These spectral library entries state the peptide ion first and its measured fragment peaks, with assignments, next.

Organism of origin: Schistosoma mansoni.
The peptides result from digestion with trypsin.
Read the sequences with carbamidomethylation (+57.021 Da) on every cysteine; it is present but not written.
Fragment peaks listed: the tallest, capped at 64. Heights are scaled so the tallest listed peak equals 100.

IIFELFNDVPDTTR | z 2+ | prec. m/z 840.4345
120.08 37 Imm-F
129.10 4
130.09 3
136.08 7
147.11 5
158.09 20 y(1)-NH3
175.12 12 y(1)
185.13 15
199.18 47 a(2)
212.14 5
215.14 3 internal EL-CO
227.18 41 b(2)
230.15 84
233.16 10 internal IF-CO
243.13 7 internal EL
249.12 12 internal FE-CO
258.14 18
261.16 39 internal IF
262.14 5
274.12 6
277.12 46 internal FE
314.17 3
329.22 6
359.19 3
374.24 10 b(3)
377.21 30 y(3)
390.20 35 internal IFE
392.10 4
437.19 6
446.26 13
475.29 9 a(4)
487.17 3
492.24 4 y(4)
503.29 20 b(4)
572.27 14 y(5)-NH3
575.31 11
589.29 89 y(5)
623.27 3
688.36 85 y(6)
718.34 3 y(12)-H2O²⁺
721.37 3
753.28 4
766.33 3
792.41 4
801.47 5
803.39 25 y(7)
900.41 6 y(8)-NH3
902.52 12
917.43 51 y(8)
919.43 4
1021.52 3
1047.47 10 y(9)-NH3
1064.50 100 y(9)
1106.61 8
1177.58 49 y(10)
1207.65 11
1288.60 5
1306.63 12 y(11)
1322.68 9
1405.73 3
1423.74 26
1453.69 46 y(12)
1522.81 3
1568.40 17
How sure: 99%

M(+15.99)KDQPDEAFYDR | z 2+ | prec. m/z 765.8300
110.07 22
112.09 6 Imm-R-NH3
120.08 9 Imm-F
129.10 57
130.09 8
136.08 34 Imm-Y
143.12 6
147.11 23
158.09 8 y(1)-NH3
171.11 6
173.13 6
175.12 82 y(1)
187.14 14
195.08 6
201.12 10
212.10 19
212.14 23 b(2)-CH4SO
213.09 9 internal PD
215.14 16
230.11 11
240.10 12
241.08 10
242.15 10
245.08 9 internal DE
254.11 6
257.12 8
258.11 9
272.16 28
276.14 11 b(2)
279.10 6 internal YD
310.18 20
312.18 26
325.19 6
327.17 8 b(3)-CH4SO
343.20 7
357.25 8
367.21 9
381.21 24
391.16 10 b(3)
411.25 24
438.27 7
453.21 6 y(3)
518.19 6
542.15 8
551.32 16
581.35 7
600.27 6 y(4)
652.28 5
671.31 24 y(5)
678.40 24
691.31 7
735.43 29
759.38 9
782.34 6 y(6)-H2O
800.35 31 y(6)
822.46 26
828.40 7
915.39 7 y(7)
1012.43 100 y(8)
1123.47 27 y(9)-NH3
1140.49 23 y(9)
1255.52 44 y(10)
1474.62 6
1513.65 6
How sure: 99%

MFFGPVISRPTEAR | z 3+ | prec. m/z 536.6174
112.09 3 Imm-R-NH3
120.08 56 Imm-F
127.09 5 internal GP-CO
129.10 8
130.06 5
136.08 4
147.11 3
155.08 8 internal GP
158.09 7 y(1)-NH3
159.11 6
169.13 16 internal PV-CO
175.12 25 y(1)
177.10 4
197.13 8 internal PV
201.12 5 internal IS
206.10 38
226.15 4
244.17 19
246.16 57 y(2)
251.12 100 a(2)
254.15 8 internal GPV
258.14 3
261.15 6
263.15 10
267.15 5
279.12 18 b(2)
299.06 5
304.16 5
339.24 3
373.22 5
401.22 2 internal FGPV
423.22 5
538.25 5
573.30 20 y(5)
609.29 8
644.37 3
660.32 3
703.42 3
722.37 4
756.40 3
757.45 4
799.40 16 y(7)-NH3
799.47 9
800.47 42
837.40 5
869.48 8
880.49 4
886.50 7
888.43 3
909.52 3
912.49 27 y(8)-NH3
937.51 13
1011.56 7 y(9)-NH3
1056.58 12
1084.58 30
1125.64 12 y(10)
1155.61 3
1165.64 8 y(11)-NH3
1173.63 4
1182.66 30 y(11)
1231.65 8
1329.73 77 y(12)
1476.79 24 y(13)
1594.15 4
How sure: 99%

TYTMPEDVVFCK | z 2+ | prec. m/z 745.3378
110.07 4
120.08 9 Imm-F
129.10 10 y(1)-H2O
130.09 2 y(1)-NH3
133.04 3 Imm-C(cam)
136.08 19 Imm-Y
147.11 8 y(1)
157.06 2
157.10 8
159.09 16
165.10 4
175.12 3
192.10 2
198.31 7
199.11 3 internal PE-CO
205.10 6
227.10 7 internal PE
232.11 2
237.12 97 a(2)
244.17 10
247.11 3 b(2)-H2O
265.12 48 b(2)
307.14 21 y(2)
308.11 6 internal FC
314.17 3 internal DVV
320.16 2
322.14 5
339.11 3
342.13 22 internal PED
347.12 5
348.15 44 b(3)-H2O
359.17 2
366.17 30 b(3)
385.19 3
398.69 6
398.72 2
403.20 9
413.20 12
441.20 24 internal PEDV
454.21 35 y(3)
473.17 2 internal MPED
512.27 8
515.28 2
540.27 14 internal PEDVV
551.28 3
553.28 21 y(4)
588.27 2
614.26 2
652.35 12 y(5)
659.34 3
687.34 6 internal PEDVVF
761.33 2
767.38 14 y(6)
787.38 15
847.36 2
896.42 7 y(7)
900.46 3
914.50 5
993.47 100 y(8)
1042.56 4
1124.51 15 y(9)
1141.62 3
1225.55 18 y(10)
1316.73 2
How sure: 99%